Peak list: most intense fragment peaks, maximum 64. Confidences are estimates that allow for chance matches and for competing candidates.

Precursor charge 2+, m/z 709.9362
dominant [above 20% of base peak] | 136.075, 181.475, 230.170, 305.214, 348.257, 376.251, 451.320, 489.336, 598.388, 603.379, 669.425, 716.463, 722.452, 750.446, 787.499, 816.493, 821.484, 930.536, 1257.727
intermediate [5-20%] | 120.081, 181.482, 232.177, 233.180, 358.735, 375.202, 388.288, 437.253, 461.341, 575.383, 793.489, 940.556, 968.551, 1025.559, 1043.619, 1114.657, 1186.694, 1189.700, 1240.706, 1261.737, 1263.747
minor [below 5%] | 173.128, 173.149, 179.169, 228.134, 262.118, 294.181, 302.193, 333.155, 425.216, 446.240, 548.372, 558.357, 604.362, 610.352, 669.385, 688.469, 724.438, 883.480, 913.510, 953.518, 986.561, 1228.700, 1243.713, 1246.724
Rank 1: (tmtpro)-ALNFAFK(tmtpro) (confidence 99%)
PTMs: a TMTpro tag on the N-terminus and a TMTpro tag on K7; Error: -0.0 ppm; Bonds covered: 6 of 6; Termini: one end was not made by the enzyme; Residues whose order the peaks leave open: none
Labelled peaks:
ion	m/z
F immonium	120.08
LN internal	228.13
NF internal	262.12
tag ion	305.21
NFA internal	333.16
a1	348.26
LNF internal	375.20
b1	376.25
LNFA internal	446.24
y1	451.32
a2	461.34
b2	489.34
a3	575.38
y2	598.39
b3	603.38
y3	669.43
a4	722.45
b4	750.45
a5	793.49
y4	816.49
b5	821.48
y5-NH3	913.51
y5	930.54
a6	940.56
b6	968.55
y6	1043.62

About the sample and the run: Organisms in this study: Homo sapiens and Mus musculus. Digestion: trypsin. Instrument: Orbitrap Eclipse (fragmentation by HCD).